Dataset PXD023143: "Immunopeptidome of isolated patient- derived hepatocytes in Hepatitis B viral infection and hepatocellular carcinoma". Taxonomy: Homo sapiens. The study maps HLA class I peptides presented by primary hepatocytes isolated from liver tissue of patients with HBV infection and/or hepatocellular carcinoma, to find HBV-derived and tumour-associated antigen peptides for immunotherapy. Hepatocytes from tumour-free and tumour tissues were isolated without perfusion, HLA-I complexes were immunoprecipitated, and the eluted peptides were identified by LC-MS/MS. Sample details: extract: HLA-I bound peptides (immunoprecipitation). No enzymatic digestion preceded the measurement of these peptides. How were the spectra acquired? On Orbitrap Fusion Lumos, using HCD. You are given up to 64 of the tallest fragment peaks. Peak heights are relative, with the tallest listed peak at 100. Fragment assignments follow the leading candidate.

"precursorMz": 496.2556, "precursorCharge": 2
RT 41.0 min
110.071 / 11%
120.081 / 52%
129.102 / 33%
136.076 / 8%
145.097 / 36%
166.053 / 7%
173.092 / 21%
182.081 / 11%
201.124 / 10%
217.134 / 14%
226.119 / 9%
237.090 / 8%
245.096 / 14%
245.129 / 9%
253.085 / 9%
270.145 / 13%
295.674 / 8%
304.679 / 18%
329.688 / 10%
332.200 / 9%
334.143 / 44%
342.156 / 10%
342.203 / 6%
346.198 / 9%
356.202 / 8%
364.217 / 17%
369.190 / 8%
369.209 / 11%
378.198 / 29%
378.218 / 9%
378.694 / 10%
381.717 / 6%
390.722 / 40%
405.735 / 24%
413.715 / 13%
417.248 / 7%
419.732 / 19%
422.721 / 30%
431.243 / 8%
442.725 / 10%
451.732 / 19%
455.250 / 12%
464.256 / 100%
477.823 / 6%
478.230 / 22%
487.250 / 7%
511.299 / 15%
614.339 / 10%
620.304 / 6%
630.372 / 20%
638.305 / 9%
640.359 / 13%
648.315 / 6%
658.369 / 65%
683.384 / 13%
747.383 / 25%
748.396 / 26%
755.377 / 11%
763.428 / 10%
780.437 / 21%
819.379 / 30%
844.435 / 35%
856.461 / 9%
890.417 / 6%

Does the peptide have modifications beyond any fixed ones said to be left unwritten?
Yes, it carries oxidation on M8.

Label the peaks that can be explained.
237.090 y(2); 334.143 y(3); 648.315 y(6); 747.383 y(7); 844.435 y(8); 422.721 y(8)++; 245.129 b(2); 658.369 b(6); 329.688 b(6)++; 378.218 b(7)++; 451.732 b(8)++; 173.092 y(2)-CH4SO; 270.145 y(3)-CH4SO; 683.384 y(7)-CH4SO; 780.437 y(8)-CH4SO; 390.722 y(8)-CH4SO++; 413.715 y(8)-H2O++; 640.359 b(6)-H2O; 369.209 b(7)-H2O++; 442.725 b(8)-H2O++; 217.134 a(2); 630.372 a(6); 464.256 prec-CH4SO++; 487.250 prec-H2O++; 511.299 int(PVRGT); 120.081 imm. F

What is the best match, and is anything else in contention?
FPVRGTPM[Oxidation]A (99%)

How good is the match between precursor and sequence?
The calculated m/z comes out at 496.2551, for an error of +1.0 ppm.

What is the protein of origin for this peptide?
Nuclear pore complex protein Nup133 (NUP133, Q8WUM0), residues 627 to 635.